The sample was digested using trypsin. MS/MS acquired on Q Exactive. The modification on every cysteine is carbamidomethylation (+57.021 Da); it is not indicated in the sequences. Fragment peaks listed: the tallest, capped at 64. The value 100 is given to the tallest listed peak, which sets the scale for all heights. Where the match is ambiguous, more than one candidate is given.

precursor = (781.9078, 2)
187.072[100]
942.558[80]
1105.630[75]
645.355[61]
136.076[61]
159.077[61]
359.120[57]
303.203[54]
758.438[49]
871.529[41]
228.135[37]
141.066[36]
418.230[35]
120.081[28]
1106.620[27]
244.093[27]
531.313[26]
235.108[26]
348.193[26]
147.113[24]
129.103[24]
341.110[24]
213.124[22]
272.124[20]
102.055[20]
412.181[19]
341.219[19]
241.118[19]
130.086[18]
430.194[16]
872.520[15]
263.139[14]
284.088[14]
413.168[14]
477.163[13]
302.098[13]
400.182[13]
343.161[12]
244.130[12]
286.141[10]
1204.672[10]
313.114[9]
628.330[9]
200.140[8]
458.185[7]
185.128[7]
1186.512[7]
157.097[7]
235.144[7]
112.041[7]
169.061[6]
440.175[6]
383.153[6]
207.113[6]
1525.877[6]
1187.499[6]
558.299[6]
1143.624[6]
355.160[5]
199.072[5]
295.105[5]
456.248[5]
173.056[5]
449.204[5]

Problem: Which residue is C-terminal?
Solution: K = lysine.

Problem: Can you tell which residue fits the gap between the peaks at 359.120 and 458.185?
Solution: For a gap of 99.065, the match is valine (V), with residue mass 99.068.

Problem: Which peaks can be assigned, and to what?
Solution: b2 (187.072); y9 (942.558); y10 (1105.630); y6 (645.355); immonium Y (136.076); a2 (159.077); b4 (359.120); y3 (303.203); y7 (758.438); y8 (871.529); internal IN (228.135); y4 (418.230); b3 (244.093); y5 (531.313); internal YA (235.108); internal YAL (348.193); y1 (147.113); y1-H2O (129.103); b4-H2O (341.110); internal GDV (272.124); immonium E (102.055); internal LIN (341.219); y1-NH3 (130.086); a5 (430.194); internal VY (263.139); internal EGD-H2O (284.088); internal EGD (302.098); internal NLDG (400.182); internal NLD (343.161); internal LDG (286.141); y11 (1204.672); y6-NH3 (628.330); internal IN-CO (200.140); b5 (458.185); internal AL (185.128); internal GV (157.097); internal VY-CO (235.144); b2-H2O (169.061); b5-H2O (440.175); internal YA-CO (207.113); internal INLD (456.248); internal GD (173.056); internal DVYA (449.204)

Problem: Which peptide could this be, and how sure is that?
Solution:
#1 GEGDVYALINLDGVK [0.99]

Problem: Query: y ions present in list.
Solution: y1, y3, y4, y5, y6, y7, y8, y9, y10 and y11.

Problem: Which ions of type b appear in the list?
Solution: b2, b3, b4 and b5.